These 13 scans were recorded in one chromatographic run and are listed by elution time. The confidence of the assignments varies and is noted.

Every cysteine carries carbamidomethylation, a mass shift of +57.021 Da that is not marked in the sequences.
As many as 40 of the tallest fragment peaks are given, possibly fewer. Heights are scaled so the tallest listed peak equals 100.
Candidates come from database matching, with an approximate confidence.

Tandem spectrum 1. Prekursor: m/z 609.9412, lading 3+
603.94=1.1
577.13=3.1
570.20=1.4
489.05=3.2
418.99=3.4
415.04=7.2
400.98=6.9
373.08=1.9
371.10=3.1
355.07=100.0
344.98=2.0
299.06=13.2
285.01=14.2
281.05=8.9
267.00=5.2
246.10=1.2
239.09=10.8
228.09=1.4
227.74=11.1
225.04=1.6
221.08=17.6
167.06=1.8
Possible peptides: {"SNSQENVEASHPSQDAK": "60%"}
Peak annotations:
603.94=1.1 = precursor-18^3
577.13=3.1 = ?
570.20=1.4 = ?
489.05=3.2 = ?
418.99=3.4 = ?
415.04=7.2 = ?
400.98=6.9 = ?
373.08=1.9 = ?
371.10=3.1 = ?
355.07=100.0 = ?
344.98=2.0 = ?
299.06=13.2 = ?
285.01=14.2 = ?
281.05=8.9 = ?
267.00=5.2 = ?
246.10=1.2 = ?
239.09=10.8 = ?
228.09=1.4 = ?
227.74=11.1 = ?
225.04=1.6 = ?
221.08=17.6 = ?
167.06=1.8 = ?

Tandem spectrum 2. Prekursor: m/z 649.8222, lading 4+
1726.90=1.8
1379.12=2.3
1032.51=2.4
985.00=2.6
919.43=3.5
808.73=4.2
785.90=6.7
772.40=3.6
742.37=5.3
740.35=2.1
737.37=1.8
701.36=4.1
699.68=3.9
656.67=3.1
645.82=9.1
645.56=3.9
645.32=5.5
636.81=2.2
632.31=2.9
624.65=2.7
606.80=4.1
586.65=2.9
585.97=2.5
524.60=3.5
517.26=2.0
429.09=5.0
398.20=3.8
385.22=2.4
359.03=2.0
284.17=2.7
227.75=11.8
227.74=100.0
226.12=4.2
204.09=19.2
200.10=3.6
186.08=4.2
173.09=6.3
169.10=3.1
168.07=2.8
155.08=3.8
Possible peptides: {"ATAQQEPDGKPASSPVIM(ox)ASQTTHK": "99%"}
Chemical formula: C108H178N32O40S
Bonds covered: 13 of 24
Peak annotations:
1726.90=1.8 = ?
1379.12=2.3 = ?
1032.51=2.4 = y9
985.00=2.6 = ?
919.43=3.5 = y8
808.73=4.2 = y23^3
785.90=6.7 = y15^2
772.40=3.6 = y7
742.37=5.3 = y21^3
740.35=2.1 = ?
737.37=1.8 = y14^2
701.36=4.1 = y6
699.68=3.9 = y20^3
656.67=3.1 = y19^3
645.82=9.1 = precursor-17^4 isotope
645.56=3.9 = precursor-17^4
645.32=5.5 = precursor-18^4
636.81=2.2 = ?
632.31=2.9 = ?
624.65=2.7 = ?
606.80=4.1 = ?
586.65=2.9 = ?
585.97=2.5 = y17^3
524.60=3.5 = ?
517.26=2.0 = ?
429.09=5.0 = ?
398.20=3.8 = int(PDGK)
385.22=2.4 = y3
359.03=2.0 = ?
284.17=2.7 = y2
227.75=11.8 = ?
227.74=100.0 = ?
226.12=4.2 = b3-18
204.09=19.2 = ?
200.10=3.6 = ?
186.08=4.2 = ?
173.09=6.3 = b2
169.10=3.1 = ?
168.07=2.8 = ?
155.08=3.8 = b2-18

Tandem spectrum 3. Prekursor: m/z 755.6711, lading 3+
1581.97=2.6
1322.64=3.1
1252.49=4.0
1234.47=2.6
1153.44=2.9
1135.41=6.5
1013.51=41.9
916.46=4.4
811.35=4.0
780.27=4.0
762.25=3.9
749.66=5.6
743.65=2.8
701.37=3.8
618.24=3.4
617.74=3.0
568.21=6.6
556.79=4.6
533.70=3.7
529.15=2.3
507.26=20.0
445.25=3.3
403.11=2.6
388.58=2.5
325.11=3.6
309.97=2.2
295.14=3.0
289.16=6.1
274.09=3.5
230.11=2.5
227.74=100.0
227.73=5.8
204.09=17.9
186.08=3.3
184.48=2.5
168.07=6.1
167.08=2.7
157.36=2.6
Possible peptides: {"QMCSGSETQGSVPSQQQGVGGR": "90%"}
Chemical formula: C87H145N31O36S2
Bonds covered: 7 of 21
Peak annotations:
1581.97=2.6 = ?
1322.64=3.1 = ?
1252.49=4.0 = b12
1234.47=2.6 = b12-18
1153.44=2.9 = ?
1135.41=6.5 = b11-18
1013.51=41.9 = y10
916.46=4.4 = y9
811.35=4.0 = ?
780.27=4.0 = b7
762.25=3.9 = b7-18
749.66=5.6 = precursor-18^3
743.65=2.8 = ?
701.37=3.8 = y7
618.24=3.4 = ?
617.74=3.0 = ?
568.21=6.6 = ?
556.79=4.6 = y11^2
533.70=3.7 = ?
529.15=2.3 = ?
507.26=20.0 = y10^2
445.25=3.3 = y5
403.11=2.6 = b3-17
388.58=2.5 = ?
325.11=3.6 = ?
309.97=2.2 = ?
295.14=3.0 = ?
289.16=6.1 = y3
274.09=3.5 = ?
230.11=2.5 = ?
227.74=100.0 = ?
227.73=5.8 = ?
204.09=17.9 = ?
186.08=3.3 = ?
184.48=2.5 = ?
168.07=6.1 = ?
167.08=2.7 = ?
157.36=2.6 = ?

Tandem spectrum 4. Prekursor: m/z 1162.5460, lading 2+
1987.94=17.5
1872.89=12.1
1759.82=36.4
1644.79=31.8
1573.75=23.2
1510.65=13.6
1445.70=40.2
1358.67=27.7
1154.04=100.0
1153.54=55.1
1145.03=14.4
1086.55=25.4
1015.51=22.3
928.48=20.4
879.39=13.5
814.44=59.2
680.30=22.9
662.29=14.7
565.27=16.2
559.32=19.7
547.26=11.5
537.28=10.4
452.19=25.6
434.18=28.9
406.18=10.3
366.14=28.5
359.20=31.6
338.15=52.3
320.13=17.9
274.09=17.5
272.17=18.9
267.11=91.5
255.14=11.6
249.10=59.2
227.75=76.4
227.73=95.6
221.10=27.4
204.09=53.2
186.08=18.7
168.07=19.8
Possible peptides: {"EHANIDAQSGSQASNPSATVSPR": "99%"}
Chemical formula: C93H150N32O38
Bonds covered: 15 of 22
Peak annotations:
1987.94=17.5 = ?
1872.89=12.1 = y19
1759.82=36.4 = y18
1644.79=31.8 = y17
1573.75=23.2 = y16
1510.65=13.6 = b15
1445.70=40.2 = y15
1358.67=27.7 = y14
1154.04=100.0 = precursor-18^2 isotope
1153.54=55.1 = precursor-18^2
1145.03=14.4 = ?
1086.55=25.4 = y11
1015.51=22.3 = y10
928.48=20.4 = y9
879.39=13.5 = b8
814.44=59.2 = y8
680.30=22.9 = b6
662.29=14.7 = b6-18
565.27=16.2 = b5
559.32=19.7 = y5
547.26=11.5 = b5-18
537.28=10.4 = a5
452.19=25.6 = b4
434.18=28.9 = b4-18
406.18=10.3 = ?
366.14=28.5 = ?
359.20=31.6 = y3
338.15=52.3 = b3
320.13=17.9 = b3-18
274.09=17.5 = ?
272.17=18.9 = y2
267.11=91.5 = b2
255.14=11.6 = y2-17
249.10=59.2 = b2-18
227.75=76.4 = ?
227.73=95.6 = ?
221.10=27.4 = ?
204.09=53.2 = ?
186.08=18.7 = ?
168.07=19.8 = ?

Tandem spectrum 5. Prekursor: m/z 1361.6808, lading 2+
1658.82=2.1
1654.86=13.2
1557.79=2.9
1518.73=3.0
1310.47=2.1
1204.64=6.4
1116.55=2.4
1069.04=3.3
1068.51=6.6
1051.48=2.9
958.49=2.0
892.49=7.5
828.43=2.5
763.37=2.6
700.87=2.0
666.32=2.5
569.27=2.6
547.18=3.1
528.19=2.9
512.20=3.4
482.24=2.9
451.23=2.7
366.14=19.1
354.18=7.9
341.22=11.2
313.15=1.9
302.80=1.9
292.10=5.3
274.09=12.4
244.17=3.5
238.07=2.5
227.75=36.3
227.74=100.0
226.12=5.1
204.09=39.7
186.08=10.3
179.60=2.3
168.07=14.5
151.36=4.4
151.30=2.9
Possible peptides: {"GSGVAQSPQQQPPQQPSQPQQPTPPK": "60%"}
Peak annotations:
1658.82=2.1 = ?
1654.86=13.2 = y15
1557.79=2.9 = y14
1518.73=3.0 = b15
1310.47=2.1 = ?
1204.64=6.4 = y11
1116.55=2.4 = ?
1069.04=3.3 = ?
1068.51=6.6 = b11
1051.48=2.9 = b11-17
958.49=2.0 = ?
892.49=7.5 = y8
828.43=2.5 = ?
763.37=2.6 = ?
700.87=2.0 = ?
666.32=2.5 = b8-18
569.27=2.6 = b7-18
547.18=3.1 = ?
528.19=2.9 = ?
512.20=3.4 = ?
482.24=2.9 = b6-18
451.23=2.7 = int(QQPP)
366.14=19.1 = ?
354.18=7.9 = b5-18
341.22=11.2 = y3
313.15=1.9 = int(QSP)
302.80=1.9 = ?
292.10=5.3 = ?
274.09=12.4 = ?
244.17=3.5 = y2
238.07=2.5 = ?
227.75=36.3 = ?
227.74=100.0 = ?
226.12=5.1 = ?
204.09=39.7 = ?
186.08=10.3 = ?
179.60=2.3 = ?
168.07=14.5 = ?
151.36=4.4 = ?
151.30=2.9 = ?

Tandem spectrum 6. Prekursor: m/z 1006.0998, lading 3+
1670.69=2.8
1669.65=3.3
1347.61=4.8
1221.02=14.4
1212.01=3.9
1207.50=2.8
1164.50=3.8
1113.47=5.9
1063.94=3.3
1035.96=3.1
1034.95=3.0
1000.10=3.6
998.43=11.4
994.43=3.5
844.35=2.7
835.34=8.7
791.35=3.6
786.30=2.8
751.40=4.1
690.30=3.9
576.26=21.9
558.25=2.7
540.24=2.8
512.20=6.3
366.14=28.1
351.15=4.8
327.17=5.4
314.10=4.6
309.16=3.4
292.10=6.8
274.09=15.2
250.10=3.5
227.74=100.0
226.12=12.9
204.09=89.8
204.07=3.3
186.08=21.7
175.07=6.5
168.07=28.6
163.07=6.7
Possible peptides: {"DSENPENTSCHAEVVSQQNVTNPQTSSG": "90%"}
Chemical formula: C118H186N38O53S
Bonds covered: 8 of 27
Peak annotations:
1670.69=2.8 = ?
1669.65=3.3 = ?
1347.61=4.8 = y13
1221.02=14.4 = b22^2
1212.01=3.9 = b22-18^2
1207.50=2.8 = ?
1164.50=3.8 = y22-17^2
1113.47=5.9 = b20^2
1063.94=3.3 = b19^2
1035.96=3.1 = ?
1034.95=3.0 = ?
1000.10=3.6 = precursor-18^3
998.43=11.4 = ?
994.43=3.5 = ?
844.35=2.7 = ?
835.34=8.7 = b15^2
791.35=3.6 = y8
786.30=2.8 = ?
751.40=4.1 = ?
690.30=3.9 = y7
576.26=21.9 = y6
558.25=2.7 = y6-18
540.24=2.8 = ?
512.20=6.3 = ?
366.14=28.1 = ?
351.15=4.8 = y4
327.17=5.4 = int(PQT)
314.10=4.6 = b3-18
309.16=3.4 = int(PQT-18)
292.10=6.8 = ?
274.09=15.2 = ?
250.10=3.5 = y3
227.74=100.0 = ?
226.12=12.9 = ?
204.09=89.8 = ?
204.07=3.3 = ?
186.08=21.7 = ?
175.07=6.5 = a2
168.07=28.6 = ?
163.07=6.7 = y2

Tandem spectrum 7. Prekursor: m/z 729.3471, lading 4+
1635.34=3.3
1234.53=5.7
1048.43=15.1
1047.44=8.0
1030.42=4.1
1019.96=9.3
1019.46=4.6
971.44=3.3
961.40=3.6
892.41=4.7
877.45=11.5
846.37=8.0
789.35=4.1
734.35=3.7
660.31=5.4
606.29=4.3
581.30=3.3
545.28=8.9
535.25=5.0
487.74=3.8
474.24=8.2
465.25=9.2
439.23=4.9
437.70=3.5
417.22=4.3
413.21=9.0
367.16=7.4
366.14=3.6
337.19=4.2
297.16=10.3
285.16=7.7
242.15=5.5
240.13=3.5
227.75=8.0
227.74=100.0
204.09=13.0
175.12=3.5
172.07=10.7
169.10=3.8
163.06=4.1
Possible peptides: {"GNLQPAPAQPPGDPAAQASVSNGEDAGGGAGR": "90%"}
Chemical formula: C119H188N40O46
Bonds covered: 13 of 31
Peak annotations:
1635.34=3.3 = ?
1234.53=5.7 = ?
1048.43=15.1 = ?
1047.44=8.0 = y12
1030.42=4.1 = y12-17
1019.96=9.3 = y23^2 isotope
1019.46=4.6 = y23^2
971.44=3.3 = ?
961.40=3.6 = ?
892.41=4.7 = ?
877.45=11.5 = b9
846.37=8.0 = y10
789.35=4.1 = y9
734.35=3.7 = ?
660.31=5.4 = y8
606.29=4.3 = ?
581.30=3.3 = b6
545.28=8.9 = y7
535.25=5.0 = int(PPGDPA)
487.74=3.8 = ?
474.24=8.2 = y6
465.25=9.2 = int(PAPAQ)
439.23=4.9 = int(PAAQA)
437.70=3.5 = ?
417.22=4.3 = y5
413.21=9.0 = b4
367.16=7.4 = int(PPGD)
366.14=3.6 = ?
337.19=4.2 = int(PAPA)
297.16=10.3 = int(QPA)
285.16=7.7 = b3
242.15=5.5 = ?
240.13=3.5 = int(APA)
227.75=8.0 = ?
227.74=100.0 = ?
204.09=13.0 = ?
175.12=3.5 = y1
172.07=10.7 = b2
169.10=3.8 = ?
163.06=4.1 = ?

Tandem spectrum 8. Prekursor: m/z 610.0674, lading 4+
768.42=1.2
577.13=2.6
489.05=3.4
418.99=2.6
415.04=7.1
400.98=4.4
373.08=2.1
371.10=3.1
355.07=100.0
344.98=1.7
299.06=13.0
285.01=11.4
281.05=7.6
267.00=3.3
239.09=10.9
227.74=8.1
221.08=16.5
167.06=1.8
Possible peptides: {"NLSPAPANSNQGPPPQVPVSPGPSK": "60%"}
Peak annotations:
768.42=1.2 = y8
577.13=2.6 = ?
489.05=3.4 = ?
418.99=2.6 = ?
415.04=7.1 = ?
400.98=4.4 = ?
373.08=2.1 = ?
371.10=3.1 = ?
355.07=100.0 = ?
344.98=1.7 = ?
299.06=13.0 = ?
285.01=11.4 = ?
281.05=7.6 = ?
267.00=3.3 = ?
239.09=10.9 = ?
227.74=8.1 = ?
221.08=16.5 = ?
167.06=1.8 = ?

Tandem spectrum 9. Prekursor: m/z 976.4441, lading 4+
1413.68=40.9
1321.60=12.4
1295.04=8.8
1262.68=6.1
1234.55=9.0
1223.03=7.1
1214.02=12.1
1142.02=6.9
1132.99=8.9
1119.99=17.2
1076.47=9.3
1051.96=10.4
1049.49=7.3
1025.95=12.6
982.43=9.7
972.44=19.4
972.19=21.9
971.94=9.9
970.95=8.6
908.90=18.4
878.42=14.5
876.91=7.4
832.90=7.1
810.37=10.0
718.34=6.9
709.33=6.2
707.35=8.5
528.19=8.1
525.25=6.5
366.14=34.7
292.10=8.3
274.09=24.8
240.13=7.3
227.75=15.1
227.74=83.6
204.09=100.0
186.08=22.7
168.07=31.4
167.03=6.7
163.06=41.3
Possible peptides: {"STHSGPAATPAAVSEATQSTSFPTCHPPQSGGSSSMATSK": "90%"}
Chemical formula: C160H252N48O62S2
Bonds covered: 10 of 39
Peak annotations:
1413.68=40.9 = ?
1321.60=12.4 = y14
1295.04=8.8 = ?
1262.68=6.1 = ?
1234.55=9.0 = y24^2
1223.03=7.1 = ?
1214.02=12.1 = ?
1142.02=6.9 = ?
1132.99=8.9 = ?
1119.99=17.2 = y22^2
1076.47=9.3 = y21^2
1051.96=10.4 = ?
1049.49=7.3 = b12
1025.95=12.6 = y20^2
982.43=9.7 = y19^2
972.44=19.4 = precursor-17^4 isotope
972.19=21.9 = precursor-17^4
971.94=9.9 = precursor-18^4
970.95=8.6 = ?
908.90=18.4 = y18^2
878.42=14.5 = ?
876.91=7.4 = ?
832.90=7.1 = b18^2
810.37=10.0 = b9
718.34=6.9 = b16^2
709.33=6.2 = b8
707.35=8.5 = ?
528.19=8.1 = ?
525.25=6.5 = b12^2
366.14=34.7 = ?
292.10=8.3 = ?
274.09=24.8 = ?
240.13=7.3 = int(PAA)
227.75=15.1 = ?
227.74=83.6 = ?
204.09=100.0 = ?
186.08=22.7 = ?
168.07=31.4 = ?
167.03=6.7 = ?
163.06=41.3 = ?

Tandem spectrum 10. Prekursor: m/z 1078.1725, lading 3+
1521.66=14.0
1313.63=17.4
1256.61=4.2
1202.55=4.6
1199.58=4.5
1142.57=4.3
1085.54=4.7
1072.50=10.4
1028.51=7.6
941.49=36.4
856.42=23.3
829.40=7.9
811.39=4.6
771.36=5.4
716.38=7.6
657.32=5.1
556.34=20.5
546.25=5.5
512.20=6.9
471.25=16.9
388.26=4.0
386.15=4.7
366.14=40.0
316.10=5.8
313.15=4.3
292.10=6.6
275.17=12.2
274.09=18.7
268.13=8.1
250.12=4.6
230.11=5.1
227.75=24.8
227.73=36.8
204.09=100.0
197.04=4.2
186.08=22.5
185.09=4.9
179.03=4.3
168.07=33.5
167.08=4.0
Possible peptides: {"(ac)-MPSPQTDTPGPELQSPKEAEEPQTPAQGSR": "60%"}
Peak annotations:
1521.66=14.0 = ?
1313.63=17.4 = ?
1256.61=4.2 = ?
1202.55=4.6 = ?
1199.58=4.5 = y11
1142.57=4.3 = ?
1085.54=4.7 = ?
1072.50=10.4 = precursor-17^3
1028.51=7.6 = ?
941.49=36.4 = y9
856.42=23.3 = y16^2
829.40=7.9 = ?
811.39=4.6 = ?
771.36=5.4 = ?
716.38=7.6 = y7
657.32=5.1 = ?
556.34=20.5 = ?
546.25=5.5 = ?
512.20=6.9 = ?
471.25=16.9 = y9^2
388.26=4.0 = ?
386.15=4.7 = ?
366.14=40.0 = ?
316.10=5.8 = ?
313.15=4.3 = ?
292.10=6.6 = ?
275.17=12.2 = ?
274.09=18.7 = ?
268.13=8.1 = ?
250.12=4.6 = ?
230.11=5.1 = ?
227.75=24.8 = ?
227.73=36.8 = ?
204.09=100.0 = ?
197.04=4.2 = ?
186.08=22.5 = ?
185.09=4.9 = ?
179.03=4.3 = ?
168.07=33.5 = ?
167.08=4.0 = ?

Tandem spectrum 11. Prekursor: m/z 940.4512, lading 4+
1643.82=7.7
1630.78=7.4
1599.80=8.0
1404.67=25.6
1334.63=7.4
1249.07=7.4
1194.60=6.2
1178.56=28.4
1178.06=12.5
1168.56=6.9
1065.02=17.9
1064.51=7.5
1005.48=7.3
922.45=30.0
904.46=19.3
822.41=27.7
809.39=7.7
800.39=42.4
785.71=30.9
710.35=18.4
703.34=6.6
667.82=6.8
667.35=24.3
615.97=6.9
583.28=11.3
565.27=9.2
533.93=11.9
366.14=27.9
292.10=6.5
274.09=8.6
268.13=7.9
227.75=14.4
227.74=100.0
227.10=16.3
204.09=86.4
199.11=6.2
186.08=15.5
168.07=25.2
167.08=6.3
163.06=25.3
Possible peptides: {"AGQGTPAPPEASPTAAPEPSTPFPPAPASGMSHPPPSNR": "90%"}
Chemical formula: C164H248N46O54S
Bonds covered: 10 of 38
Peak annotations:
1643.82=7.7 = ?
1630.78=7.4 = b18
1599.80=8.0 = ?
1404.67=25.6 = b16
1334.63=7.4 = y13
1249.07=7.4 = ?
1194.60=6.2 = ?
1178.56=28.4 = y23^2 isotope
1178.06=12.5 = y23^2
1168.56=6.9 = ?
1065.02=17.9 = y21^2
1064.51=7.5 = b12
1005.48=7.3 = ?
922.45=30.0 = y18^2
904.46=19.3 = ?
822.41=27.7 = ?
809.39=7.7 = y24^3
800.39=42.4 = y16^2
785.71=30.9 = y23^3
710.35=18.4 = y21^3
703.34=6.6 = y14^2
667.82=6.8 = y13^2
667.35=24.3 = y6
615.97=6.9 = ?
583.28=11.3 = b7
565.27=9.2 = b7-18
533.93=11.9 = y16^3
366.14=27.9 = ?
292.10=6.5 = ?
274.09=8.6 = ?
268.13=7.9 = ?
227.75=14.4 = ?
227.74=100.0 = ?
227.10=16.3 = ?
204.09=86.4 = ?
199.11=6.2 = ?
186.08=15.5 = ?
168.07=25.2 = ?
167.08=6.3 = ?
163.06=25.3 = ?

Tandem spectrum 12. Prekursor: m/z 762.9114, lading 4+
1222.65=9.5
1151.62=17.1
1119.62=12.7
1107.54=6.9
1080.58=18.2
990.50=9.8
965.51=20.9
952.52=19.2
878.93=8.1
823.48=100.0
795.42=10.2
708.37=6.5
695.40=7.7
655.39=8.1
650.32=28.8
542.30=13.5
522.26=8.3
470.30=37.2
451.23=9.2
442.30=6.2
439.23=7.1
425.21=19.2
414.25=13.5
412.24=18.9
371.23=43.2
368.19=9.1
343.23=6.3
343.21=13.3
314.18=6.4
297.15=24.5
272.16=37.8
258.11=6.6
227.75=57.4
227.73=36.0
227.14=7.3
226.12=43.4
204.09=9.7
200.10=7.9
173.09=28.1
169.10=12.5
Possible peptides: {"TAVVVPQPQAQPATAPQAAAAQEPAIQAPAR": "99%"}
Chemical formula: C133H218N40O42
Bonds covered: 16 of 30
Peak annotations:
1222.65=9.5 = y12
1151.62=17.1 = y11
1119.62=12.7 = b11
1107.54=6.9 = ?
1080.58=18.2 = y10
990.50=9.8 = ?
965.51=20.9 = y20^2
952.52=19.2 = y9
878.93=8.1 = ?
823.48=100.0 = y8
795.42=10.2 = y16^2
708.37=6.5 = ?
695.40=7.7 = b7
655.39=8.1 = y6
650.32=28.8 = int(PQPQAQ)
542.30=13.5 = y5
522.26=8.3 = int(PQPQA)
470.30=37.2 = b5
451.23=9.2 = int(PQPQ)
442.30=6.2 = a5
439.23=7.1 = int(PQAAA)
425.21=19.2 = int(QPQA)
414.25=13.5 = y4
412.24=18.9 = y8^2
371.23=43.2 = b4
368.19=9.1 = int(AQPA)
343.23=6.3 = a4
343.21=13.3 = y3
314.18=6.4 = ?
297.15=24.5 = int(PQA)
272.16=37.8 = b3
258.11=6.6 = int(QE)
227.75=57.4 = ?
227.73=36.0 = ?
227.14=7.3 = ?
226.12=43.4 = int(PQ)
204.09=9.7 = ?
200.10=7.9 = int(QA)
173.09=28.1 = b2
169.10=12.5 = int(PA)

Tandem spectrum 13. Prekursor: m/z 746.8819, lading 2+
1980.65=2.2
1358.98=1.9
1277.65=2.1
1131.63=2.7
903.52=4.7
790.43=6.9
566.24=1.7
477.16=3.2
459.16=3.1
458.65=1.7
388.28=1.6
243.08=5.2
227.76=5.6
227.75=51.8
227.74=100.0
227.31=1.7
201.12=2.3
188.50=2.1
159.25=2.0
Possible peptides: {"(ac)-SMTDLLSAEDIKK": "90%"}
Chemical formula: C63H109N15O24S
Bonds covered: 4 of 12
Peak annotations:
1980.65=2.2 = ?
1358.98=1.9 = ?
1277.65=2.1 = ?
1131.63=2.7 = y10
903.52=4.7 = y8
790.43=6.9 = y7
566.24=1.7 = ?
477.16=3.2 = b4
459.16=3.1 = b4-18
458.65=1.7 = ?
388.28=1.6 = ?
243.08=5.2 = b2-18
227.76=5.6 = ?
227.75=51.8 = ?
227.74=100.0 = ?
227.31=1.7 = ?
201.12=2.3 = ?
188.50=2.1 = ?
159.25=2.0 = ?

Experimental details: Protease used: trypsin. Fragmentation mode: HCD.